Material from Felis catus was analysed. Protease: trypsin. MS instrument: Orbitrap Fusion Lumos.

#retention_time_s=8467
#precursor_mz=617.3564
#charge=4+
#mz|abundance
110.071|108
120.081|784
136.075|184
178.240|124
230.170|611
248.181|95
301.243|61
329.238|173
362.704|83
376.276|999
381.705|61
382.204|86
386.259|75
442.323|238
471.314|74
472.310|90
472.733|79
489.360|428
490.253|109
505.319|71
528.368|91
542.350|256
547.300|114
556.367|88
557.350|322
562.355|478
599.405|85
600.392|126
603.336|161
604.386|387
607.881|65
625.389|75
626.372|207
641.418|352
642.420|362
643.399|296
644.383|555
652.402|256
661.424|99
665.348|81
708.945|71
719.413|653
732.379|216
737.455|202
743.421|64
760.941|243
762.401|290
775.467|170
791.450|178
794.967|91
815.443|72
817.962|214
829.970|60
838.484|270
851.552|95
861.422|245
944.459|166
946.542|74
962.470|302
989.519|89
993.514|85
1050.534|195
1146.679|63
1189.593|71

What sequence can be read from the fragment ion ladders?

The precursor has m/z 617.3564 and charge 4+, which gives a neutral mass of 2465.396 Da.

Reading from the C-terminal end, the y series starts at water plus a proton (19.018):
y1 376.276: +357.258 = K(+229.16)
y2 489.360: +113.084 = L/I
y3 604.386: +115.026 = D
y4 719.413: +115.027 = D
y6 946.542: +227.129 = a gap (could be A + R, or L/I + N, or Q + V, in either order)
Step from the final y ion to the whole peptide (MH+): 1519.86 = a stretch of undetermined residues

b series, read from the N-terminus, beginning at a proton (1.007):
b1 329.238: +328.231 = V with the terminal +229.16
b2 442.323: +113.085 = L/I
b3 557.350: +115.027 = perhaps D
b4 644.383: +87.033 = S
b5 791.450: +147.067 = F
b7 993.514: +202.064 = a gap (could be A + M, or D + S, in either order)
b8 1050.534: +57.020 = G

Given the precursor mass, the b ion at 1050.534 and the y ion at 946.542 break bonds that are 470.34 apart: a gap (could be K(+229.16) + L/I, in either order)

Reading, N- to C-terminus: (tmt)-VL[115.027 Da]SF[202.064 Da]G[470.34 Da][227.129 Da]DDLK(tmt) (unresolved stretches are given as masses). L stands for leucine or isoleucine, which have the same mass.

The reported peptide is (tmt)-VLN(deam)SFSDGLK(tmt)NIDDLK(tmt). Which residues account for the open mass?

115.027 = N(deam) (calculated 115.027)
202.064 = SD (calculated 202.059)
470.34 = LK(tmt) (calculated 470.342)
227.129 = NI (calculated 227.127)
Peptide mass: 2465.399 Da (calculated).

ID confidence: 0.95
Ions assigned: 376.276 [y1], 489.360 [y2], 604.386 [y3], 719.413 [y4], 946.542 [y6], 652.402 [y7²⁺], 708.945 [y8²⁺], 737.455 [y9²⁺], 794.967 [y10²⁺], 838.484 [y11²⁺], 329.238 [b1], 442.323 [b2], 557.350 [b3], 644.383 [b4], 791.450 [b5], 993.514 [b7], 1050.534 [b8], 760.941 [b10²⁺], 817.962 [b11²⁺], 643.399 [y7-H2O²⁺], 829.970 [y11-NH3²⁺], 626.372 [b4-H2O], 301.243 [a1], 472.310 [internal-K(tmt)N], 528.368 [internal-GLK(tmt)], 120.081 [immonium F], 230.170 [cleaved tag]